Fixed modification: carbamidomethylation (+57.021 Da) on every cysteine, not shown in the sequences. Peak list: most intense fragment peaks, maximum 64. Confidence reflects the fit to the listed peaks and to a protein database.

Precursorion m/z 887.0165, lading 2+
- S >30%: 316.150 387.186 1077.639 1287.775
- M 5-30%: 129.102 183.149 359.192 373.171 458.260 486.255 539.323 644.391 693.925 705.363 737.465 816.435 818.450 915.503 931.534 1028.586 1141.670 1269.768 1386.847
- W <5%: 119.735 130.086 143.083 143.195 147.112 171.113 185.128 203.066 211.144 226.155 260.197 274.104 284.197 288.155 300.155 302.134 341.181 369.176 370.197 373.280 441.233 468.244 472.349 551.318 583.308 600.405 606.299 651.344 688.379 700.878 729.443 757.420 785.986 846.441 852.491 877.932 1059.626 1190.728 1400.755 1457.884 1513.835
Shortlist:
1. SDIAVPIPKDHQVLIK (confidence 99%)
Modified residues: none; Formula: C81H137N21O23; Monoisotopic mass: 1772.0196 Da; Mass error: -0.7 ppm; Bond coverage: 13 of 15; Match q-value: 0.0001; Neutral mass: 1772.018 Da
Fragment matches: y1 +K = 147.112, y2 +I = 260.197, y3 +L = 373.280, y4 +V = 472.349, y5 +Q = 600.405, y6 +H = 737.465, y7 +D = 852.491, y9 +PK = 1077.639, y9^2+ = 539.323, y10 +I = 1190.728, y11 +P = 1287.775, y11^2+ = 644.391, y12 +V = 1386.847, y12^2+ = 693.925, y13 +A = 1457.884, y13^2+ = 729.443, y14^2+ +I = 785.986, b2 +SD = 203.066, b3 +I = 316.150, b4 +A = 387.186, b5 +V = 486.255, b6 +P = 583.308, b12^2+ = 651.344, b13 +V = 1400.755, b13^2+ = 700.878, b14 +L = 1513.835, b14^2+ = 757.420, y1-H2O = 129.102, y1-NH3 = 130.086, y9-H2O = 1059.626, y11-H2O = 1269.768, b4-H2O = 369.176, b5-H2O = 468.244, a3 = 288.155, a4 = 359.192, a5 = 458.260, int(AV) = 171.113, int(PI-CO) = 183.149, int(IA) = 185.128, int(PI) = 211.144, int(PK) = 226.155, int(IAV) = 284.197, int(DIA) = 300.155, int(PKD) = 341.181, int(PIPKD) = 551.318, int(PKDHQ) = 606.299, int(PIPKDH) = 688.379, int(PKDHQV) = 705.363

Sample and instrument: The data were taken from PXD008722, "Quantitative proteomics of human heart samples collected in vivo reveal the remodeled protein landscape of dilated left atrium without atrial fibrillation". The sample was sourced from Homo sapiens. Conditions of this sample: material: right atrium biopsy; clinical group: mitral valve regurgitation; fraction: 9. Protease for the digest: trypsin. Mass spectrometer: Q Exactive. Fragmentation method: HCD.